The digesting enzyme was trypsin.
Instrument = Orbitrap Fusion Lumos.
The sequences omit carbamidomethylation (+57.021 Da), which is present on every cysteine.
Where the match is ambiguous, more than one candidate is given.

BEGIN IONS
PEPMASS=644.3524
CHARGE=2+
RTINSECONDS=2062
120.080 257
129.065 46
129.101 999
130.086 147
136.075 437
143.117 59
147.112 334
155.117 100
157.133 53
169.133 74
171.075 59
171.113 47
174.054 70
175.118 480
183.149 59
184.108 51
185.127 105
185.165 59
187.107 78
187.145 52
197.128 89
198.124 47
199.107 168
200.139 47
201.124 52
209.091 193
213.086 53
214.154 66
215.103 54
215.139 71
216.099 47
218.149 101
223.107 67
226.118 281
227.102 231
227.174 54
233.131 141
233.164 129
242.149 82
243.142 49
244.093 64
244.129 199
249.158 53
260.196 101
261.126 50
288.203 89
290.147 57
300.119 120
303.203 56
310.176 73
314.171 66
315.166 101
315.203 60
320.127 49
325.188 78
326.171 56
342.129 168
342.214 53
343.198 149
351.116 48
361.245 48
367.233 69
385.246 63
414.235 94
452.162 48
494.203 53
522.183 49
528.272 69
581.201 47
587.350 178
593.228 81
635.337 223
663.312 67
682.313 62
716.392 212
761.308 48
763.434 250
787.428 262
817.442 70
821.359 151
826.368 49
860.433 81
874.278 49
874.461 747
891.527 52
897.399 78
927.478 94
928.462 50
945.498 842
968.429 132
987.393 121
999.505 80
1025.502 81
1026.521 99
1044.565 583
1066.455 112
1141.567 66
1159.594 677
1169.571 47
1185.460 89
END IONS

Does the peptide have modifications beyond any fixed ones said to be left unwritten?
The answer is no.

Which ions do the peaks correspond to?
175.118: y1 +R, 290.147: y2 +D, 587.350: y5 +ALL, 716.392: y6 +E, 787.428: y7 +A, 874.461: y8 +S, 945.498: y9 +A, 1044.565: y10 +V, 1159.594: y11 +D, 244.129: b2 +KD, 343.198: b3 +V, 414.235: b4 +A, 226.118: b2-H2O, 227.102: b2-NH3, 325.188: b3-H2O, 326.171: b3-NH3, 315.203: a3, 635.337: precursor-H2O++, 143.117: internal-VA-CO, 157.133: internal-AL-CO, 171.113: internal-VA, 185.127: internal-AL, 187.107: internal-DV-CO, 215.103: internal-DV, 227.174: internal-LL, 314.171: internal-EAL

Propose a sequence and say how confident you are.
1. KDVASAEALLDR [99%]

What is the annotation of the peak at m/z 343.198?
The identity of the m/z 343.198 peak is b3: the first 3 residues (KDV), charge 1+.

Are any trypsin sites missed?
1 (after K1).